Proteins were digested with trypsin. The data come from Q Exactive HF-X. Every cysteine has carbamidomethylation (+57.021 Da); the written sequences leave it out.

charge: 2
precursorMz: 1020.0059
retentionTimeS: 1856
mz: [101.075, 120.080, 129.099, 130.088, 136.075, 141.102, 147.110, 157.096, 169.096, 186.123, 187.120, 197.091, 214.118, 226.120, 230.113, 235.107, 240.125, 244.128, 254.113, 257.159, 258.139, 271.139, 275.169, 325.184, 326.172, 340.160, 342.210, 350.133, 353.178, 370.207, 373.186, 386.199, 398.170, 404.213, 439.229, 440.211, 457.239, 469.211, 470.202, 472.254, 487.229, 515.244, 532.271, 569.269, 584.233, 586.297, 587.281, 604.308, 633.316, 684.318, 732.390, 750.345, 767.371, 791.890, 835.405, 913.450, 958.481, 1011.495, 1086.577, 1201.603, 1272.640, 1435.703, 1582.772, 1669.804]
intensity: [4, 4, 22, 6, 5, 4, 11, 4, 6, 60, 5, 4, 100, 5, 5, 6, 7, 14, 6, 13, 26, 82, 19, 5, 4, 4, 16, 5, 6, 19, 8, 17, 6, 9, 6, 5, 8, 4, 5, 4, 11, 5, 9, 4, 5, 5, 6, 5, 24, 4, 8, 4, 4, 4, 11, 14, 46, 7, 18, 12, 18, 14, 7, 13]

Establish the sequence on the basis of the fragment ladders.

With a charge of 2+, the precursor at m/z 1020.0059 amounts to 2037.997 Da as a neutral molecule.

y ions, from the C-terminus, starting at water plus a proton (19.018):
y2 275.169: +256.151 = a gap that may be K + Q (this step gives no order)
y3 404.213: +129.044 = E
y4 532.271: +128.058 = Q
y5 633.316: +101.045 = T
y6 732.390: +99.074 = V
y8 958.481: +226.091 = a gap that may be E + P (this step gives no order)
y9 1086.577: +128.096 = K
y10 1201.603: +115.026 = D
y11 1272.640: +71.037 = A
y12 1435.703: +163.063 = Y
y13 1582.772: +147.069 = F
y14 1669.804: +87.032 = S
Step from the final y ion to the whole peptide (MH+): 369.20 = an unassigned stretch

Starting from a proton (1.007), the b series reads from the N-terminus:
b2 214.118: +213.111 = a gap that may be G + R, or N + V (this step gives no order)
b3 271.139: +57.021 = G
b4 370.207: +99.068 = V
b5 457.239: +87.032 = S
b6 604.308: +147.069 = F
b7 767.371: +163.063 = Y

Together the steps give [gap 213.111]GVSFYADK[gap 226.091]VTQE[gap 256.151], with each open stretch written as its mass.

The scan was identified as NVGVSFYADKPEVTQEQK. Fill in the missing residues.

213.111 Da is NV, whose residues add up to 213.111.
226.091 Da is PE, whose residues add up to 226.095.
256.151 Da is QK, whose residues add up to 256.154.
Its calculated mass is 2038.001 Da, and the precursor gives 2037.997.

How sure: near certain, 99%
Fragment annotation:
120.080 → immonium F
130.088 → y1-NH3
136.075 → immonium Y
157.096 → int. VG
186.123 → a2
197.091 → b2-NH3
214.118 → b2
230.113 → int. TQ
235.107 → int. SF
244.128 → int. DK
254.113 → b3-NH3
257.159 → y2-H2O
271.139 → b3
275.169 → y2
326.172 → int. PEV
342.210 → a4
350.133 → int. YAD
353.178 → b4-NH3
370.207 → b4
386.199 → y3-H2O
398.170 → int. SFY
404.213 → y3
439.229 → b5-H2O
440.211 → b5-NH3
457.239 → b5
515.244 → y4-NH3
532.271 → y4
586.297 → b6-H2O
587.281 → b6-NH3
604.308 → b6
633.316 → y5
684.318 → int. PEVTQE
732.390 → y6
750.345 → b7-NH3
767.371 → b7
791.890 → y13++
835.405 → y14++
913.450 → y16++
958.481 → y8
1011.495 → p-NH3++
1086.577 → y9
1201.603 → y10
1272.640 → y11
1435.703 → y12
1582.772 → y13
1669.804 → y14